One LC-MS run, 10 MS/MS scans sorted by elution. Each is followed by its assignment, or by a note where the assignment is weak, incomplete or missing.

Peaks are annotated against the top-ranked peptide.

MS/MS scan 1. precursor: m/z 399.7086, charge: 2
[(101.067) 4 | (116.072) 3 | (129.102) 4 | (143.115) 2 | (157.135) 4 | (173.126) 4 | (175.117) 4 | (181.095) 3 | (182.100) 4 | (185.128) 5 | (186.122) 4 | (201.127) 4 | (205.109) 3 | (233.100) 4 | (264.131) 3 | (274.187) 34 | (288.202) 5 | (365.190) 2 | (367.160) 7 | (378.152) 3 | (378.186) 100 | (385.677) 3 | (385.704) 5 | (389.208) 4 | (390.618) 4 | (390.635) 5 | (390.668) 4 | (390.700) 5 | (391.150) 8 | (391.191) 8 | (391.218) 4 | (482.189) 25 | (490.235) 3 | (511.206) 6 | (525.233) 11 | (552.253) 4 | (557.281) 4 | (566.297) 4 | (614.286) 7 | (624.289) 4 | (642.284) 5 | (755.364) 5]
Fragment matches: y2 = 274.187 | b6 = 525.233 | p-NH3^2 = 391.191 | y6 = 614.286 | p-H2O^2 = 390.700 | b2 = 185.128 | a2 = 157.135 | y1 = 175.117 | b7 = 624.289 | y3 = 389.208
Call: ALGGE[Dehydrated]DVR 75%; alternatively ALGGED[Dehydrated]VR 10%; alternatively something else 15%

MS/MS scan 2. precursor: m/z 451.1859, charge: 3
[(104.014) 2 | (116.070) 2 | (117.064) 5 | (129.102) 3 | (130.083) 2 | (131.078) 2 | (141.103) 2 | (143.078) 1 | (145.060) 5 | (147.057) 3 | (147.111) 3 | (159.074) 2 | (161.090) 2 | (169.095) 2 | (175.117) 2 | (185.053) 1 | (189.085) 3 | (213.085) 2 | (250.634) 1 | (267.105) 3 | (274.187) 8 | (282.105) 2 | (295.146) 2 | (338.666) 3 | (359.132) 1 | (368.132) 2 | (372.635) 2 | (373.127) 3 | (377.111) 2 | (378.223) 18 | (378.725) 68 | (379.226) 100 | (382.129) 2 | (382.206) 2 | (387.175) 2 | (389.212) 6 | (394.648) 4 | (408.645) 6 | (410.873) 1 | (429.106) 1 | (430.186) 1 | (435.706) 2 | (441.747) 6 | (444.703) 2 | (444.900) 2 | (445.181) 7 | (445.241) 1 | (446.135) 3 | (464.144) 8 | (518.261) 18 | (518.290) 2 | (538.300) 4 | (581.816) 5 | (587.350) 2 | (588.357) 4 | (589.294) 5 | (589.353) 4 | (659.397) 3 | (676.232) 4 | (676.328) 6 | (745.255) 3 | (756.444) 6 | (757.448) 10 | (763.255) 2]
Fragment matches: nothing assigned
Call: none found

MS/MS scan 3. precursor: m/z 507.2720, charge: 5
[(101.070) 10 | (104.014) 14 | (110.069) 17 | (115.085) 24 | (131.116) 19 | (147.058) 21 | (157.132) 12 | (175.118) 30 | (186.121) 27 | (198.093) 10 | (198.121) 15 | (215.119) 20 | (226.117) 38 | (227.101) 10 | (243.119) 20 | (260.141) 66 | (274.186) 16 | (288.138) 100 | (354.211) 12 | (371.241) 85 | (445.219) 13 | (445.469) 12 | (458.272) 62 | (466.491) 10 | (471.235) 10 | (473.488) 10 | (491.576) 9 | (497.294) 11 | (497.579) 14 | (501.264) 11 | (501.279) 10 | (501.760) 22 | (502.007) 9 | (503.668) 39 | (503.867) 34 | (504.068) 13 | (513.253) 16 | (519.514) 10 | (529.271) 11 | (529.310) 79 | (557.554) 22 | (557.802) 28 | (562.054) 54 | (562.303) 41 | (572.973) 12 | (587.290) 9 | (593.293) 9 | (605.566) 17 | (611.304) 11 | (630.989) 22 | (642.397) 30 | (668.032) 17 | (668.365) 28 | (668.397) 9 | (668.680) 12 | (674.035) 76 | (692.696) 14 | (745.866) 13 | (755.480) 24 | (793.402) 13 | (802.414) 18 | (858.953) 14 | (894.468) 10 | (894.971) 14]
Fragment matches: b2 = 288.138 | y3 = 371.241 | y5 = 529.310 | y17^3 = 674.035 | a2 = 260.141 | y4 = 458.272 | p-H2O^5 = 503.668 | PQ internal = 226.117 | p-NH3^5 = 503.867 | y6 = 642.397 | y1 = 175.118 | y3^2 = 186.121 | y7 = 755.480 | b15^3 = 630.989 | immonium H = 110.069 | y2 = 274.186 | b4 = 513.253 | p-NH3^5+i = 504.068 | y3-NH3 = 354.211 | b16^3 = 668.680 | y9^2 = 497.294 | PE internal = 227.101 | immonium Q = 101.070 | b14^3 = 593.293
Call: IC[Propionamide]PQPEEHRIQHHTLLASPVR 75%; alternatively something else 25%

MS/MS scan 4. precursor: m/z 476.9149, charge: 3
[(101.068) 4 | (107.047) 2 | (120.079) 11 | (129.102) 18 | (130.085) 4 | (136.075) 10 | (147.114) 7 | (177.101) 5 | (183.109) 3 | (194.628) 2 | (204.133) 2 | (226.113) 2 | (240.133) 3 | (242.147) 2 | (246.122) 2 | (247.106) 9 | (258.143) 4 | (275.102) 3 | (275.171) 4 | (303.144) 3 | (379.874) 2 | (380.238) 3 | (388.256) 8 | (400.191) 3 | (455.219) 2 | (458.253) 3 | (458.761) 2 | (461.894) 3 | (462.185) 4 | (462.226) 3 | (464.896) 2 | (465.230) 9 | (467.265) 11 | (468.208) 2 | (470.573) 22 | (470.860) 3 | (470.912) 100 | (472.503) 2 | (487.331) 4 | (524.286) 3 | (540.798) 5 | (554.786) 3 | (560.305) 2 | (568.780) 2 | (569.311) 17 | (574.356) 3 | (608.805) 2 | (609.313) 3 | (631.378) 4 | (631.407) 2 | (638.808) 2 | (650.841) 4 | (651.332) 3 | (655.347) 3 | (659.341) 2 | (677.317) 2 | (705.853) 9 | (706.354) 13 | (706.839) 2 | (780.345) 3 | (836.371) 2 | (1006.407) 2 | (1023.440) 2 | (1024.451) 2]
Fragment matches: p-H2O^3 = 470.912 | y1-H2O = 129.102 | y10^2 = 569.311 | immonium F = 120.079 | y8^2 = 467.265 | immonium Y = 136.075 | y3 = 388.256 | y1 = 147.114 | y9^2 = 540.798 | y11^2 = 650.841 | y1-NH3 = 130.085 | y2-NH3 = 258.143 | y6 = 631.378 | y2 = 275.171 | y8-H2O^2 = 458.253 | b2-NH3 = 275.102 | y7^2 = 380.238 | y5 = 574.356 | b6-H2O = 780.345 | y10^3 = 379.874 | b9-NH3 = 1024.451 | y10-H2O^2 = 560.305 | b10-H2O^2 = 568.780 | y3^2 = 194.628
Call: QYGFC[Propionamide]KGSVIQK 90%

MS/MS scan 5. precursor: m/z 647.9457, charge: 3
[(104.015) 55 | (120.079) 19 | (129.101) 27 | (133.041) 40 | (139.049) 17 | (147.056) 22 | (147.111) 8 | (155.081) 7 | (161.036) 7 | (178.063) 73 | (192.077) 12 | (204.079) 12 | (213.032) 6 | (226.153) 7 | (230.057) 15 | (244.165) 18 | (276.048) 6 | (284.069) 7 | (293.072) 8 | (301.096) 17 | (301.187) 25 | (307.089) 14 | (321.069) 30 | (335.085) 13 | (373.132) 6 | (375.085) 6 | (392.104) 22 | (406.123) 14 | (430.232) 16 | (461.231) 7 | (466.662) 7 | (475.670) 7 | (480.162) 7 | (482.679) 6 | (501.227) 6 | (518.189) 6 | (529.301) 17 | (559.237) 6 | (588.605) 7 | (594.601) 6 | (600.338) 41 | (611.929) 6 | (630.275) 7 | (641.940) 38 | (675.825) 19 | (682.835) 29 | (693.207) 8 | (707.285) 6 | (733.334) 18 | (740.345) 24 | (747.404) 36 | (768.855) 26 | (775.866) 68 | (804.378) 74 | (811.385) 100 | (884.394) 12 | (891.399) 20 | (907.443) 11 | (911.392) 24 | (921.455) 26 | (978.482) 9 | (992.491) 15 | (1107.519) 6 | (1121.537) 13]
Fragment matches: y15^2 = 811.385 | y14^2 = 775.866 | y6 = 600.338 | a1 = 133.041 | p-H2O^3 = 641.940 | y7 = 747.404 | b2 = 321.069 | y12^2 = 682.835 | y3 = 301.187 | y13^2 = 740.345 | b3 = 392.104 | y16^2 = 891.399 | immonium F = 120.079 | y2 = 244.165 | y5 = 529.301 | y4 = 430.232 | y10 = 1121.537 | y8 = 907.443 | y9 = 978.482 | a2 = 293.072 | b6 = 693.207 | y1 = 147.111 | GP internal = 155.081 | y16^3 = 594.601 | b8^2 = 482.679 | b9^2 = 518.189
Call: C[Carbamidomethyl]C[Carbamidomethyl]AADDKE[Methyl]AC[Carbamidomethyl]FAVEGPK 40%; alternatively C[Carbamidomethyl]C[Carbamidomethyl]AAD[Methyl]DKEAC[Carbamidomethyl]FAVEGPK 20%; alternatively C[Carbamidomethyl]C[Carbamidomethyl]AADDK[Methyl]EAC[Carbamidomethyl]FAVEGPK 15%; alternatively C[Carbamidomethyl]C[Carbamidomethyl]AADD[Methyl]KEAC[Carbamidomethyl]FAVEGPK 15%

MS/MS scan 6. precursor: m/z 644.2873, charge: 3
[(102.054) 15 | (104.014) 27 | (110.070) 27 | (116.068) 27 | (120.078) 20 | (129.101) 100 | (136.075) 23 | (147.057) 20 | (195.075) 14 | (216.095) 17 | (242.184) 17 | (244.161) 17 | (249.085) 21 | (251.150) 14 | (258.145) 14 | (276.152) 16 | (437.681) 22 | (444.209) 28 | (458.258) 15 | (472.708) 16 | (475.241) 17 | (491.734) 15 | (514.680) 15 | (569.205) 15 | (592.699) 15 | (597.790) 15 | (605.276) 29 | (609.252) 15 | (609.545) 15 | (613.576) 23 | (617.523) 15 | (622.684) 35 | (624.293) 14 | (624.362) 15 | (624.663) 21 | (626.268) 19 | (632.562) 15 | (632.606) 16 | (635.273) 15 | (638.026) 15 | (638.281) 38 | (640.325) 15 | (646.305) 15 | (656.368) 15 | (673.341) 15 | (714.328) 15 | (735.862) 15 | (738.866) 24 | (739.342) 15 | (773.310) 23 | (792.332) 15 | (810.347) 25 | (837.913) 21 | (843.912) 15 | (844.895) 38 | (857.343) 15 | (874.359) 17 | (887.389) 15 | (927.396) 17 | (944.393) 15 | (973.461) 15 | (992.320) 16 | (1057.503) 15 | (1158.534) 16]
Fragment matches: p-H2O^3 = 638.281 | immonium Y = 136.075 | y5 = 773.310 | y6^2 = 437.681 | y4 = 626.268 | b9-NH3 = 927.396 | y6 = 874.359 | b11 = 1158.534 | y6-NH3 = 857.343 | b8 = 887.389 | b9 = 944.393 | b10 = 1057.503 | immonium E = 102.054 | y4-NH3 = 609.252
Call: TPENYPNAGLTM[Oxidation]NYC[Carbamidomethyl]R[Methyl] 30%; alternatively something else 70%

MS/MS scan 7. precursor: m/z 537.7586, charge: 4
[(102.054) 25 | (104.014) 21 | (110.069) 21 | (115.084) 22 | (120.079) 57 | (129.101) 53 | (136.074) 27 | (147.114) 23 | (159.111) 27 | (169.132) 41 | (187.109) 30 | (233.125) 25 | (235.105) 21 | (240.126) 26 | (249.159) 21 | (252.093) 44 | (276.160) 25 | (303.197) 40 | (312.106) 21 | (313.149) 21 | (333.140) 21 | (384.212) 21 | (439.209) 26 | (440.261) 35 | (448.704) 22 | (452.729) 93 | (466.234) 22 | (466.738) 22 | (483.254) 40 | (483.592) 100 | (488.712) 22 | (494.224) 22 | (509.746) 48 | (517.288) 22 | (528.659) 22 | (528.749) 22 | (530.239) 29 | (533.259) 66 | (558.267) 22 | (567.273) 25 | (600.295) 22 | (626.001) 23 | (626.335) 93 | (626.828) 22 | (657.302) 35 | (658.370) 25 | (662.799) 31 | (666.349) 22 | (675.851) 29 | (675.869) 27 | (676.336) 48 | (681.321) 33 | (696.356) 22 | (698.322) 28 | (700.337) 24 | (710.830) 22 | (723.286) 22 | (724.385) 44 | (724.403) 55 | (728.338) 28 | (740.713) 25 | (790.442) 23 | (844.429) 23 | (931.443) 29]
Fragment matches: p-H2O^4 = 533.259 | immonium F = 120.079 | y1-H2O = 129.101 | y10^2 = 509.746 | y3 = 303.197 | y4 = 440.261 | y13^2 = 681.321 | y2-NH3 = 187.109 | b5 = 530.239 | y11^2 = 567.273 | immonium E = 102.054 | y6 = 658.370 | b7 = 700.337 | y1 = 147.114 | y8 = 844.429 | y9^2 = 466.234 | y9^2+i = 466.738 | y11-H2O^2 = 558.267 | immonium H = 110.069
Call: HTFSGVASVES[Formyl]SSGEAFHVGK 15%; alternatively [Formyl]-HTFSGVASVESSSGEAFHVGK 10%; alternatively HTFSGVASVESS[Formyl]SGEAFHVGK 5%; alternatively something else 70%

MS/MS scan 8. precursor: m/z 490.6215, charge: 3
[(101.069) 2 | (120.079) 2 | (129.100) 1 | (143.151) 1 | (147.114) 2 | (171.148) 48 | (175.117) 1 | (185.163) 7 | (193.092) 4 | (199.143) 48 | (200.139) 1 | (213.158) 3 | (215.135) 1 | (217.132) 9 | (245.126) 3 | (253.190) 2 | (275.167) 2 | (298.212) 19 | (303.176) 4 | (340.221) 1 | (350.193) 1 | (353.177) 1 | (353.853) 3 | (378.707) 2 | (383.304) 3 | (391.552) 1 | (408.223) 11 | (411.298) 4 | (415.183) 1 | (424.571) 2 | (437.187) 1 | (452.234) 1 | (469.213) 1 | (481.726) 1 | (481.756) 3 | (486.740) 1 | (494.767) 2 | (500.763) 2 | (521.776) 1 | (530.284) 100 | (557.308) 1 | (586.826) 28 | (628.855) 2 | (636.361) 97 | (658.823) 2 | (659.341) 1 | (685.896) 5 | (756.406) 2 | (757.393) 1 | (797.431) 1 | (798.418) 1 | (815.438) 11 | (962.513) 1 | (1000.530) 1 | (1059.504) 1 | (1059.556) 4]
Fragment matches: nothing assigned
Call: not identified

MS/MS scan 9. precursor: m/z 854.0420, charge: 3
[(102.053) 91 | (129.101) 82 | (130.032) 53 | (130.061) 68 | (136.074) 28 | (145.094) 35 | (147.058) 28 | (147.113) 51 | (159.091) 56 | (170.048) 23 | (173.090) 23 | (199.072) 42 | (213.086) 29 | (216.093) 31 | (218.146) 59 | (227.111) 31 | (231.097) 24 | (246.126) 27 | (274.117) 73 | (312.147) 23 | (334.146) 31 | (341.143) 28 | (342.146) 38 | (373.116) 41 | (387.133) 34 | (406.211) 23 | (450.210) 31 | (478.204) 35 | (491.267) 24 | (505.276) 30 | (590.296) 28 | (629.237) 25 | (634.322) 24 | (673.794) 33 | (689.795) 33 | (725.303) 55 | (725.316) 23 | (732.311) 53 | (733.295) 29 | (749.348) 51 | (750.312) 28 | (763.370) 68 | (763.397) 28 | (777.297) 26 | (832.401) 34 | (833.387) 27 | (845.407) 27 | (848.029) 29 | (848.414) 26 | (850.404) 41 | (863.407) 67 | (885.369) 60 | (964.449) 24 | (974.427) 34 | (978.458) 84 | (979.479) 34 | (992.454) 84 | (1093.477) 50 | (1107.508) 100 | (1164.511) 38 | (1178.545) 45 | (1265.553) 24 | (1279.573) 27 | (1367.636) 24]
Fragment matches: y9 = 1107.508 | y8 = 978.458 | b10 = 992.454 | y1-H2O = 129.101 | b2 = 274.117 | y6 = 763.370 | b9 = 863.407 | y2 = 218.146 | immonium W = 159.091 | b8-H2O = 732.311 | y1 = 147.113 | y10 = 1178.545 | b4 = 478.204 | b10-H2O = 974.427 | p-H2O^3 = 848.029 | b8 = 750.312 | y11 = 1279.573 | a2 = 246.126 | b9-H2O = 845.407 | y4 = 491.267 | y5 = 634.322 | a10 = 964.449
Call: WSGFSGGAIEC[Carbamidomethyl]ETAENTEE[Methyl]C[Carbamidomethyl]IAK 65%; alternatively WSGFSGGAIEC[Carbamidomethyl]ETAE[Methyl]NTEEC[Carbamidomethyl]IAK 10%; alternatively WSGFSGGAIEC[Carbamidomethyl]E[Methyl]TAENTEEC[Carbamidomethyl]IAK 5%; alternatively something else 20%

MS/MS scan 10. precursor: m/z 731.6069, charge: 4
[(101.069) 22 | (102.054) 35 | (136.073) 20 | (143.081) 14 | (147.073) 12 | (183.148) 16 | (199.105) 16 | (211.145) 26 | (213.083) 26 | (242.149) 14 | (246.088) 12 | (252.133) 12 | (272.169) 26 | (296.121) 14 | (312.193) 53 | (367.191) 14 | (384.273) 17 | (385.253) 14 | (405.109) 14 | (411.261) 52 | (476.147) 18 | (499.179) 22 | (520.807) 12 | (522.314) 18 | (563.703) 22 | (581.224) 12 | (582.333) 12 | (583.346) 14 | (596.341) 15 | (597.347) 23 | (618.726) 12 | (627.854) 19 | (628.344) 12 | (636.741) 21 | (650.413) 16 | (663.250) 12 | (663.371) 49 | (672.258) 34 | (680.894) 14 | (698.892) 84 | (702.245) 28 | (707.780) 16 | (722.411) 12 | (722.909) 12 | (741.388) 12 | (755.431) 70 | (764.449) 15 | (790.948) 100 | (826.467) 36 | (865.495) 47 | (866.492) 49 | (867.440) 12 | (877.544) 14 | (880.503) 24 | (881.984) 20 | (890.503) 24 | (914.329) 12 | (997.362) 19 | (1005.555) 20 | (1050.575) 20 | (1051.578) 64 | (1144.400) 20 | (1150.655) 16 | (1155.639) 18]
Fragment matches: nothing assigned
Call: no confident match

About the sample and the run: The sample was taken from Homo sapiens. Recorded for this sample: strain: SH-SY5Y; material: culture medium (secretome); differentiation: retinoic acid and BDNF; dose: 100 µg/mL; medium: DMEM with 10% FBS; method: nanoLC ZenoTOF 7600 DDA. For digestion, trypsin was used. Fragmentation by HCD.